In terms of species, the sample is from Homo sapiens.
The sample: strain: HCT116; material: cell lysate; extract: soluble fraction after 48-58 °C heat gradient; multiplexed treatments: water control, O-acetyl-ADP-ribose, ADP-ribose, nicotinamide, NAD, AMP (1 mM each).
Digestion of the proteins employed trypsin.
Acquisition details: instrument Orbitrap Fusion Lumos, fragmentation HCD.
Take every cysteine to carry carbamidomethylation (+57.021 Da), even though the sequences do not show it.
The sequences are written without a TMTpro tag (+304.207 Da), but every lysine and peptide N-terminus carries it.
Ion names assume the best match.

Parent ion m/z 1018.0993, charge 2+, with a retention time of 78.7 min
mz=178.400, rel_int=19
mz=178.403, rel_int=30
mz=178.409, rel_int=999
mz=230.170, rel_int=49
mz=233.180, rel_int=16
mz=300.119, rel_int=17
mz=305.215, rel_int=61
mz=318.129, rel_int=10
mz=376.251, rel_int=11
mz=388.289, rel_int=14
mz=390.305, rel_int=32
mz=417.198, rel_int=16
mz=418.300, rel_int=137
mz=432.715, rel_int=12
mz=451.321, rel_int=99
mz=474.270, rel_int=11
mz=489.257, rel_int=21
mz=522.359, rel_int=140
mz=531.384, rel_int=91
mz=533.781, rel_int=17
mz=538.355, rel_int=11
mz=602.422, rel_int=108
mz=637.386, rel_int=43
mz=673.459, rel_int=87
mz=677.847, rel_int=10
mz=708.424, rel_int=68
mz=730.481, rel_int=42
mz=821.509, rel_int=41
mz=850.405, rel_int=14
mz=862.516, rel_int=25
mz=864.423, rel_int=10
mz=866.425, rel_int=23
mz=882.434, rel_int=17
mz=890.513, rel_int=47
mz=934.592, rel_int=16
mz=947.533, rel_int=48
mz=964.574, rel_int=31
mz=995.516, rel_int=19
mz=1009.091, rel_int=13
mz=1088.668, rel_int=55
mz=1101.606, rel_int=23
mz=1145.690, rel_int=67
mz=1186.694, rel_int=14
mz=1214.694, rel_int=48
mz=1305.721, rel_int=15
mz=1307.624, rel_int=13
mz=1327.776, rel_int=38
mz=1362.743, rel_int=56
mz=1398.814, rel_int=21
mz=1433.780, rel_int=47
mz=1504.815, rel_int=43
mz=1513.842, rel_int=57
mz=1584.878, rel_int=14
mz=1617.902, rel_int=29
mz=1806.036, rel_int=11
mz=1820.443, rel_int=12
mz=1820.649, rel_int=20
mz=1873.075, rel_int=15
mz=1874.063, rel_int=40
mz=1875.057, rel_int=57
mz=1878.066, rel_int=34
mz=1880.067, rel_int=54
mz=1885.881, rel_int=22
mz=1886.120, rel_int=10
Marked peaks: tag ion 305.215 | a1 390.305 | b1 418.300 | y1 451.321 | y2 522.359 | b2 531.384 | b3 602.422 | y3 637.386 | b4 673.459 | y4 708.424 | b5 730.481 | y5 821.509 | a6 862.516 | b6 890.513 | y6 934.592 | b7 947.533 | parent-H2O²⁺ 1009.091 | y8 1088.668 | b9 1101.606 | y9 1145.690 | a10 1186.694 | b10 1214.694 | y10 1305.721 | b11 1327.776 | y11 1362.743 | b12 1398.814 | y12 1433.780 | y13 1504.815 | b13 1513.842 | b14 1584.878 | y14 1617.902
First choice: LLAAGCGPGLLADAK
Certainty: high
Mods: only the fixed ones; Error: +2.3 ppm; Share of listed intensity explained: 49%; Cleavages seen: 13 of 14; Protein match: Phagosome assembly factor 1 (PHAF1, Q9BSU1); Protein positions: 217-231; Species: Homo sapiens; Order not fixed by the main ion series: P8-G9